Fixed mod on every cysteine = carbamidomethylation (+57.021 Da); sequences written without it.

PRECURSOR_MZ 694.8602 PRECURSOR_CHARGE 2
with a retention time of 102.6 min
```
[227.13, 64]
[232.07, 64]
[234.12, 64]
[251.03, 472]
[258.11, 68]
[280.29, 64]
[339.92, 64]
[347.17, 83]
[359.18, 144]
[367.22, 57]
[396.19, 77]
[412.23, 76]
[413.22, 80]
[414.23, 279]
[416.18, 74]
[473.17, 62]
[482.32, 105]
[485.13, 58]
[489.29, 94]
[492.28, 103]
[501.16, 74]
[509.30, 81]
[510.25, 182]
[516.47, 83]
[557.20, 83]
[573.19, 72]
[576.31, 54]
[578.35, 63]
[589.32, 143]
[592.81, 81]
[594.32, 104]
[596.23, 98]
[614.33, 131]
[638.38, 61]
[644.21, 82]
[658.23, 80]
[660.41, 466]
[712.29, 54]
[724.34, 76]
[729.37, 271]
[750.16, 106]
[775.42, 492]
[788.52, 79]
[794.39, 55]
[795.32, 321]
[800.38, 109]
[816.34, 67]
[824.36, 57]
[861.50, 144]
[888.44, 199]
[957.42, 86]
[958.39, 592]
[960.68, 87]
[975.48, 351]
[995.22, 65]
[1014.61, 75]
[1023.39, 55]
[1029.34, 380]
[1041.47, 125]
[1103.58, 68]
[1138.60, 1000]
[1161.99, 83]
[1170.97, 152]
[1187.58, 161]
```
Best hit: LHYSIDAPMSVR - firm
Modified residues: none
Elemental formula: C61H97N17O18S
Theoretical neutral mass: 1387.6918 Da
Explained intensity: 49%
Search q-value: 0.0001
Explained peaks:
```
[227.13, 64] ?
[232.07, 64] ?
[234.12, 64] b2-NH3
[251.03, 472] b2
[258.11, 68] ?
[280.29, 64] ?
[339.92, 64] ?
[347.17, 83] ?
[359.18, 144] ?
[367.22, 57] ?
[396.19, 77] b3-H2O
[412.23, 76] ?
[413.22, 80] ?
[414.23, 279] b3
[416.18, 74] ?
[473.17, 62] a4
[482.32, 105] ?
[485.13, 58] ?
[489.29, 94] ?
[492.28, 103] y4
[501.16, 74] b4
[509.30, 81] ?
[510.25, 182] ?
[516.47, 83] ?
[557.20, 83] ?
[573.19, 72] ?
[576.31, 54] ?
[578.35, 63] ?
[589.32, 143] y5
[592.81, 81] ?
[594.32, 104] ?
[596.23, 98] b5-H2O
[614.33, 131] b5
[638.38, 61] y11^2
[644.21, 82] ?
[658.23, 80] ?
[660.41, 466] y6
[712.29, 54] b6-NH3
[724.34, 76] ?
[729.37, 271] b6
[750.16, 106] ?
[775.42, 492] y7
[788.52, 79] ?
[794.39, 55] ?
[795.32, 321] ?
[800.38, 109] b7
[816.34, 67] ?
[824.36, 57] ?
[861.50, 144] ?
[888.44, 199] y8
[957.42, 86] y9-H2O
[958.39, 592] ?
[960.68, 87] ?
[975.48, 351] y9
[995.22, 65] ?
[1014.61, 75] ?
[1023.39, 55] ?
[1029.34, 380] ?
[1041.47, 125] ?
[1103.58, 68] ?
[1138.60, 1000] y10
[1161.99, 83] ?
[1170.97, 152] ?
[1187.58, 161] ?
```

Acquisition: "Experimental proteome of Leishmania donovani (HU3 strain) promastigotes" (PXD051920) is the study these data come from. Species sampled: Leishmania donovani. Recorded for this sample: strain: HU3; material: promastigote cells; time: mid-logarithmic growth phase; medium: RPMI with 10% fetal bovine serum and hemin. Cleavage enzyme: trypsin. Source instrument: LTQ Orbitrap Velos. MS2 resolution: low (0.5 m/z tolerance).